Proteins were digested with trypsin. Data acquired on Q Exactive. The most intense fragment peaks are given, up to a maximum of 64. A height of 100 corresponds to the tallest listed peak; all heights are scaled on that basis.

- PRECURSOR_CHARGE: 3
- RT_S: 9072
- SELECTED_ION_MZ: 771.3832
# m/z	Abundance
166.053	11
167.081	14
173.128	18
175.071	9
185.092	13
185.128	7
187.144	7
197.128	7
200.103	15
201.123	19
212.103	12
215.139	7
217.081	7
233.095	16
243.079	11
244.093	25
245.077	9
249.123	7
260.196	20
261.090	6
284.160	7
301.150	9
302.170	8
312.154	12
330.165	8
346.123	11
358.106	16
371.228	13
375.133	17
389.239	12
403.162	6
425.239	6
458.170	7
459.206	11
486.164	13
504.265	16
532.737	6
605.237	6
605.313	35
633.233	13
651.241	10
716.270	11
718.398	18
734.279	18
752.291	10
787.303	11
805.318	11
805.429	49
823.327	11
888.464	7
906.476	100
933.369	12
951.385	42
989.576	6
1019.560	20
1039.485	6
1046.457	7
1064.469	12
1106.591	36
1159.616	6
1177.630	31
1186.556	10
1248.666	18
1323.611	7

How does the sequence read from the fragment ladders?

From precursor m/z 771.3832 and charge 3+, the neutral mass comes to 2311.128 Da.

y series, C-terminal residue first, counted from water plus a proton (19.018):
y2 260.196: +241.178 = a mass that would fit K + L/I
y3 389.239: +129.043 = E
y4 504.265: +115.026 = D
y5 605.313: +101.048 = T
y6 718.398: +113.085 = L/I
y7 805.429: +87.031 = S
y8 906.476: +101.047 = T
y9 1019.560: +113.084 = L/I
y10 1106.591: +87.031 = S
y11 1177.630: +71.039 = A
y12 1248.666: +71.036 = A
Intact peptide (MH+) less the final y ion: 1063.47 = an unassigned stretch

b fragments, read from the N-terminus, starting with one proton (1.007):
b2 261.090: +260.083 = a mass that would fit E + M
b? 651.241: +390.151 = an unassigned stretch
b? 752.291: +101.050 = T
b? 823.327: +71.036 = A
b? 951.385: +128.058 = Q
b? 1064.469: +113.084 = L/I

That gives <gap 260.083><gap 390.151>TAQLAASLTSLTDE<gap 241.178>; these steps do not settle the rest. Any L could be I.

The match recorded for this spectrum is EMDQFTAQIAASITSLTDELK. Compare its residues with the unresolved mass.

- EM: calculated 260.083, observed 260.083
- DQF: calculated 390.154, observed 390.151
- LK: calculated 241.179, observed 241.178
Total: 2311.125 Da calculated, 2311.128 Da from the precursor.

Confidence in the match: almost certain
Explained peaks:
173.128 → int(SI-CO)
185.128 → int(IA)
187.144 → int(IT-CO)
197.128 → int(IT-H2O)
200.103 → int(AQ)
201.123 → int(SI)
215.139 → int(IT)
217.081 → int(TD)
233.095 → a(2)
243.079 → b(2)-H2O
244.093 → int(DQ)
245.077 → int(DE)
249.123 → int(FT)
260.196 → y(2)
261.090 → b(2)
284.160 → int(SIT-H2O)
301.150 → int(TAQ)
302.170 → int(SIT)
312.154 → int(LTD-H2O)
330.165 → int(LTD)
346.123 → int(TDE)
358.106 → b(3)-H2O
371.228 → y(3)-H2O
375.133 → int(MDQ)
389.239 → y(3)
459.206 → int(LTDE)
486.164 → b(4)-H2O
504.265 → y(4)
605.313 → y(5)
633.233 → b(5)-H2O
651.241 → b(5)
718.398 → y(6)
734.279 → b(6)-H2O
752.291 → b(6)
805.318 → b(7)-H2O
805.429 → y(7)
823.327 → b(7)
888.464 → y(8)-H2O
906.476 → y(8)
933.369 → b(8)-H2O
951.385 → b(8)
1019.560 → y(9)
1046.457 → b(9)-H2O
1064.469 → b(9)
1106.591 → y(10)
1159.616 → y(11)-H2O
1177.630 → y(11)
1248.666 → y(12)